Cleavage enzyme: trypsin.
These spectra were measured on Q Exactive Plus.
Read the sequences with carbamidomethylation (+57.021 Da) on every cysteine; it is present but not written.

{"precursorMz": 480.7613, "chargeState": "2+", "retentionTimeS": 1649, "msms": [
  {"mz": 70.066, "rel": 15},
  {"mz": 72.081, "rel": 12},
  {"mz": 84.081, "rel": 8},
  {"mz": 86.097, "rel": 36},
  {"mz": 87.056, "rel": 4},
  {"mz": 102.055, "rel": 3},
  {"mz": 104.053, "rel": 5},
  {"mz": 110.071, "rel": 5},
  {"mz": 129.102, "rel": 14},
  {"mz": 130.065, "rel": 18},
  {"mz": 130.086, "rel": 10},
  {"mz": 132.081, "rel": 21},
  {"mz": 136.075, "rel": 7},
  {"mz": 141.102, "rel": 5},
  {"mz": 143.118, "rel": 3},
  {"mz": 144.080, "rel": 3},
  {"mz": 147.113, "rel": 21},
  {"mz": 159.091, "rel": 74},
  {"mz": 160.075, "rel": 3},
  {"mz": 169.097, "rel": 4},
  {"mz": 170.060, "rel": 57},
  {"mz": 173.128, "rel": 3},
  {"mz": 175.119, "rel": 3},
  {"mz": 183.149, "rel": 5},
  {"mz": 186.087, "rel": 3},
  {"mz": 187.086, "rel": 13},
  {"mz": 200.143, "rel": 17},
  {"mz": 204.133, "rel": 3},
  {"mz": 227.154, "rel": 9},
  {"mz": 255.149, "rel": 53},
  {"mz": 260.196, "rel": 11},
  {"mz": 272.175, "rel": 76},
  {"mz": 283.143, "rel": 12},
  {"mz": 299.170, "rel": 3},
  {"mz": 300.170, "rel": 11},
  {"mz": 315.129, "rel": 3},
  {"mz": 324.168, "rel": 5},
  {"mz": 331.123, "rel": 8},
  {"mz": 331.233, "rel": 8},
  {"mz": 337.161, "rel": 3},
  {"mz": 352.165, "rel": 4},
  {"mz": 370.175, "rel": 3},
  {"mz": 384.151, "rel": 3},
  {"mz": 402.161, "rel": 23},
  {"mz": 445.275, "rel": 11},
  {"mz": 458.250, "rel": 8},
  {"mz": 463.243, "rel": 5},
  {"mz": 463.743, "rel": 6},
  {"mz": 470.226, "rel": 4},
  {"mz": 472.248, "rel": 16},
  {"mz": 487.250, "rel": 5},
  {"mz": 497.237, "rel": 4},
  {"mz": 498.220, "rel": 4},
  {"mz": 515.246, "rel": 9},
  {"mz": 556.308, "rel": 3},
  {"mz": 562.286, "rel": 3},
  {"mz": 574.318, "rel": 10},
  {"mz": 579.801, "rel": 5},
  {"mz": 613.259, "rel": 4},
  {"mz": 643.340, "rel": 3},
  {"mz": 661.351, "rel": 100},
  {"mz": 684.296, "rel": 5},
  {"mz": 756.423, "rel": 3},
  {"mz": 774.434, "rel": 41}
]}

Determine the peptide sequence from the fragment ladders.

The 2+ precursor at m/z 480.7613 corresponds to a neutral mass of 959.508 Da.

The y series goes from the C-terminus, and its starting value is water plus a proton (19.018):
y1 147.113: +128.095 = K
y2 260.196: +113.083 = L/I
y3 331.233: +71.037 = A
y4 445.275: +114.042 = N
y5 574.318: +129.043 = E
y6 661.351: +87.033 = S
y7 774.434: +113.083 = L/I
Delta mass, final y ion to intact peptide (MH+): 186.08 = W

Match = WLSENALK, mass (calc.) = 959.508 Da. Caveat: nothing in these steps tells L from I.

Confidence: near certain
Peak annotations:
- 84.081: imm K-17
- 86.097: imm L/I
- 87.056: imm N
- 102.055: imm E
- 129.102: y1-18
- 130.086: y1-17
- 147.113: y1
- 159.091: imm W
- 186.087: internal NA
- 260.196: y2
- 272.175: a2
- 299.170: internal NAL
- 300.170: b2
- 315.129: internal ENA
- 331.123: internal SEN
- 331.233: y3
- 402.161: internal SENA
- 445.275: y4
- 472.248: parent-17^2
- 556.308: y5-18
- 574.318: y5
- 613.259: b5-17
- 643.340: y6-18
- 661.351: y6
- 684.296: b6-17
- 756.423: y7-18
- 774.434: y7